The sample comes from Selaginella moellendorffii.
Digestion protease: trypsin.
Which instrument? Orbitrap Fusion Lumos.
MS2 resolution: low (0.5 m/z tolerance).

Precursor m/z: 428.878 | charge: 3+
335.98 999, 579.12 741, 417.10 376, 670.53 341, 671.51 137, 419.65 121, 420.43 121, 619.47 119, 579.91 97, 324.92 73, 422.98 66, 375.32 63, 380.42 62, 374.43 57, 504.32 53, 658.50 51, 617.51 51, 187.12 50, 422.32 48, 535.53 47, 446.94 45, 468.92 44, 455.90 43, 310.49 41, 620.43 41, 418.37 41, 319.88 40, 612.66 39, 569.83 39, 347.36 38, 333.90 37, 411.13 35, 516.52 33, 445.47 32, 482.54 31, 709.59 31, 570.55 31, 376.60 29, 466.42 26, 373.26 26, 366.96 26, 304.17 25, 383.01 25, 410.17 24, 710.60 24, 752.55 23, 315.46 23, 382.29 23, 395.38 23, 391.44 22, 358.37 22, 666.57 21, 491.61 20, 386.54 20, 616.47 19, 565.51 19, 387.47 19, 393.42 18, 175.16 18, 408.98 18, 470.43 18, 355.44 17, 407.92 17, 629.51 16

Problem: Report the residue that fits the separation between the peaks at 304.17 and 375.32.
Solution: Spacing 71.15 -> alanine (A), residue mass 71.04.

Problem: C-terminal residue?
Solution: Arginine, symbol R.

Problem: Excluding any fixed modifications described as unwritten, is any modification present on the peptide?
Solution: No, there is none to report.

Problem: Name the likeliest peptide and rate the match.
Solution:
1. GASTHVLDEAER	confident

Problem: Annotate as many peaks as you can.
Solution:
* 304.17 = y2
* 375.32 = y3
* 504.32 = y4
* 579.12 = y10++
* 619.47 = y5
* 620.43 = y5 13C
* 666.57 = b7

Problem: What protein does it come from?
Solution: CCT-beta (SELMODRAFT_171093, D8RFT3), residues 371 to 382; it is shared, with other genes numbering 1.

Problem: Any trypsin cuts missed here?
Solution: No.

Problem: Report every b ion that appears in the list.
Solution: b7.

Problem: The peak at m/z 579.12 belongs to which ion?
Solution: The ion y10++ accounts for m/z 579.12: the last 10 residues (STHVLDEAER), charge 2+.